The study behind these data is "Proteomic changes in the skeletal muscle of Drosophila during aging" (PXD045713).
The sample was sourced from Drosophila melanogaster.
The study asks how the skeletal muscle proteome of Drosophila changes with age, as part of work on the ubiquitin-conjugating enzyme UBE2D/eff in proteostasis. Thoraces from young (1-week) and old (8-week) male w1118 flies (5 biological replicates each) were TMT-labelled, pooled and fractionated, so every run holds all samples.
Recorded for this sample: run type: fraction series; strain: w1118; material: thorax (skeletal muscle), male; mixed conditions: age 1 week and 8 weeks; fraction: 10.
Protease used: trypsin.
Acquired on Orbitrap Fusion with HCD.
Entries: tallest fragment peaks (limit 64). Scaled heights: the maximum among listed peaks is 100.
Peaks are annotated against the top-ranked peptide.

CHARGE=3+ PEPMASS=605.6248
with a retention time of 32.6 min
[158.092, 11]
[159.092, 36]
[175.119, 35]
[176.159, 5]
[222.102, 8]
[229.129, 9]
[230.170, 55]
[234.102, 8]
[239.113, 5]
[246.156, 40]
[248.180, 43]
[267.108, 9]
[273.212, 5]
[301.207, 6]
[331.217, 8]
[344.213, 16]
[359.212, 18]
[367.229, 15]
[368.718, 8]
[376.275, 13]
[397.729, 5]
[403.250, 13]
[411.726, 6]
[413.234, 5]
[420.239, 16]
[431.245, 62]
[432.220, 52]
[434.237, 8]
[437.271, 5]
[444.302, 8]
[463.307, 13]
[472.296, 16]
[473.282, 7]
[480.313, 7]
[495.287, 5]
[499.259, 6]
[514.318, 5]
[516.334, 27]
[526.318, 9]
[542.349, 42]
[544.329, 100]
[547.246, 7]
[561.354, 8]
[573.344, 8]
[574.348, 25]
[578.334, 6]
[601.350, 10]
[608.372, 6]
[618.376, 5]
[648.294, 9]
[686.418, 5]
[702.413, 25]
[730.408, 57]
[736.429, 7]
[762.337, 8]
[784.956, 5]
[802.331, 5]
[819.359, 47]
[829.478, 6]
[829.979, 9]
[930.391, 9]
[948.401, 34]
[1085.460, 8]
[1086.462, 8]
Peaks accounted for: 175.12 = y1 +R, 246.16 = y2 +A, 432.22 = y4 +GE, 547.25 = y5 +D, 648.29 = y6 +T, 762.34 = y7 +N, 819.36 = y8 +G, 948.40 = y9 +E, 1085.46 = y10 +H, 344.21 = b1 +[TMT6plex]-N, 431.25 = b2 +S, 544.33 = b3 +L, 730.41 = b4 +W, 434.24 = b5++ +H, 158.09 = y1-NH3, 229.13 = y2-NH3, 802.33 = y8-NH3, 930.39 = y9-H2O, 413.23 = b2-H2O, 526.32 = b3-H2O, 403.25 = a2, 516.33 = a3, 702.41 = a4, 239.11 = int. HE-CO, 267.11 = int. HE, 159.09 = imm W, 230.17 = intact tag, 1086.46 = y10 M+1
Candidate: [TMT6plex]-NSLWHEGNTDGEAR
Posterior probability: 99%
Molecular formula: C73[13C]4H116N23[15N]O27
Theoretical neutral mass: 1813.8546 Da
Cleavages seen: 12 of 13
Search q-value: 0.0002
Organism: Drosophila melanogaster
Stretches of unproven order: G11-E12